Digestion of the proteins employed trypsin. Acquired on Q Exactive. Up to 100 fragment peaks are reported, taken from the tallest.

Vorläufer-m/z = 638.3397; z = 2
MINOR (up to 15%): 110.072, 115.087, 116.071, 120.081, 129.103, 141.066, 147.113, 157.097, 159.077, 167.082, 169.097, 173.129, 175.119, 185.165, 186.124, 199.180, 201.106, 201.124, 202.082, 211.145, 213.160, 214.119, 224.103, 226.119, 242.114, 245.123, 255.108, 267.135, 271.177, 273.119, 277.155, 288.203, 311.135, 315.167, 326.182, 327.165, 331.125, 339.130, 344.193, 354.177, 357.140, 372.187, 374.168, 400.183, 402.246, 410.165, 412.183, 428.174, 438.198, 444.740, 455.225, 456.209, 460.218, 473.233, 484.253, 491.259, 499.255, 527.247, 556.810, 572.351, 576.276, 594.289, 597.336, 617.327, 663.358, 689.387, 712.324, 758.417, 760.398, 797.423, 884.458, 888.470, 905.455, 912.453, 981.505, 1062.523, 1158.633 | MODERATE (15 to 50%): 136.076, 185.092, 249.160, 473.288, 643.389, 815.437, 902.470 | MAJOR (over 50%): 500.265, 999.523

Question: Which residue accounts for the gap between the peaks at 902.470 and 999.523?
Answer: The residue mass of proline (P) is 97.053, which matches the gap of 97.053.

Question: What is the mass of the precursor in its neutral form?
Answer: Result 1274.665 Da; calc: (m/z − 1.00728) × 2.

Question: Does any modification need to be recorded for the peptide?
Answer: No.

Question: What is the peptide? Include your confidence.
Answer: YLPSGDAVANIR
Match probability: 99%

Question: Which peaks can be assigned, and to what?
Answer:
y1	175.119
y2	288.203
y3	402.246
y4	473.288
y5	572.351
y6	643.389
y7	758.417
y8	815.437
y9	902.470
y10	999.523
y10++	500.265
y11++	556.810
b2	277.155
y2-NH3	271.177
y8-H2O	797.423
y9-H2O	884.458
y10-H2O	981.505
y10-H2O++	491.259
a2	249.160
PS-CO internal	157.097
PS-H2O internal	167.082
PS internal	185.092
LP internal	211.145
PSG-H2O internal	224.103
PSG internal	242.114
SGDA internal	331.125
PSGD internal	357.140
PSGDAV internal	527.247
imm Y	136.076